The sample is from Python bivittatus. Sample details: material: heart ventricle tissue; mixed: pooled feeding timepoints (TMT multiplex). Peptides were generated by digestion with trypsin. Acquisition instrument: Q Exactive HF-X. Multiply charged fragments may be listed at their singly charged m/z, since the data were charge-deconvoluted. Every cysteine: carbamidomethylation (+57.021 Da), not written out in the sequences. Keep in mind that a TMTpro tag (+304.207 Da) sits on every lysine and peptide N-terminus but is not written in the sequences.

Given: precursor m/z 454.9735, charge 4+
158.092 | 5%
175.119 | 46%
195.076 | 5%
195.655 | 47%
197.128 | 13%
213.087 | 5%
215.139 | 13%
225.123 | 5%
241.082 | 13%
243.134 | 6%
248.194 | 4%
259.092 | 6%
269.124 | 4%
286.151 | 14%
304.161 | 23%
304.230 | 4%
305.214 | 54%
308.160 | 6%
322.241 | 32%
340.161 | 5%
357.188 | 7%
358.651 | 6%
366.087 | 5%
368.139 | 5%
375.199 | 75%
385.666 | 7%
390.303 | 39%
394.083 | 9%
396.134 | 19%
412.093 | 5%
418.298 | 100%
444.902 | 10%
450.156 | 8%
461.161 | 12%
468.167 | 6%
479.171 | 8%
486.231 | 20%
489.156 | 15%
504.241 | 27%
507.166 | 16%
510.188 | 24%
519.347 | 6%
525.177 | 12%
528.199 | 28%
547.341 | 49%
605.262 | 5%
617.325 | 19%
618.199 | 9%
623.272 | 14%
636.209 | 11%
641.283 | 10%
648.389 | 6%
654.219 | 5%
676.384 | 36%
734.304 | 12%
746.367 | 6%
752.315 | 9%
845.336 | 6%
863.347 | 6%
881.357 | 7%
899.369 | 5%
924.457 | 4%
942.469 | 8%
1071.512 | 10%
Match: IEELEEELEAER and an aluminium ion in place of three protons (+23.958 Da), position not fixed by the fragments [45%]; alternatively IEELEEEIEAER + an aluminium ion in place of three protons (+23.958 Da) (site open) [45%]
Precursor neutral mass: 1815.865 Da
What each peak is (first sequence): b1 418.298 | y3 375.199 | tag ion 305.214 | b2 547.341 | y1 175.119 | a1 390.303 | b3 676.384 | y4 504.241 | y2 304.161 | y4-H2O 486.231 | y5 617.325 | EE(al)L internal 396.134 | y2-H2O 286.151 | EL-CO internal 215.139 | EE-H2O internal 241.082 | LEEE(al) internal 525.177 | EEE(al)-H2O internal 394.083 | y6-H2O 752.315 | y3-H2O 357.188 | y6 2+ 385.666 | y7-H2O 881.357 | a3 648.389 | EL internal 243.134 | EE internal 259.092 | a2 519.347 | EEE(al) internal 412.093 | y1-NH3 158.092 | y7 899.369 | EL-H2O internal 225.123